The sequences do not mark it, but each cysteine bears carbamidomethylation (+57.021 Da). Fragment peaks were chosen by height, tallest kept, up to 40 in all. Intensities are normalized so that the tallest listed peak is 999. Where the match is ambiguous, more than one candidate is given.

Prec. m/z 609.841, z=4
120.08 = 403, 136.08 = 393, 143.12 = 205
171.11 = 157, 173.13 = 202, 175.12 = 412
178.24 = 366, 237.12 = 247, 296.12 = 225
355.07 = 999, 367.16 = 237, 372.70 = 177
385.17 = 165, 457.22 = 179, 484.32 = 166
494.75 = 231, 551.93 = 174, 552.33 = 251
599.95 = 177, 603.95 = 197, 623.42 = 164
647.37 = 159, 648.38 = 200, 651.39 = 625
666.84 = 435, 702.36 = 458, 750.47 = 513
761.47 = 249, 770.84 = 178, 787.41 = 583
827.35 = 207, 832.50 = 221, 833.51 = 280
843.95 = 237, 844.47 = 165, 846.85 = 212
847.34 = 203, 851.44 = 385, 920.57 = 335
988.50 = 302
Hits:
#1 IRPGQVVLGLASSGLHSNGFSLAR: 90%
Share of listed intensity explained: 45% | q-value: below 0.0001
What each peak is: 175.12 y1+ +R; 851.44 y8+; 988.50 y9+ +H; 494.75 y9++; 666.84 y13++; 702.36 y14++ +A; 787.41 y16++ +GL; 843.95 y17++ +L; 651.39 b6+; 750.47 b7+ +V; 920.57 b9+ +LG; 143.12 LG-CO internal; 171.11 LG internal; 120.08 Imm-F

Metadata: Taxonomy: Moorella thermoacetica ATCC 39073. Conditions of this sample: strain: ATCC 39073. Enzymatic digestion was performed using trypsin. Fragmentation was carried out by HCD, with Orbitrap Fusion Lumos as the instrument.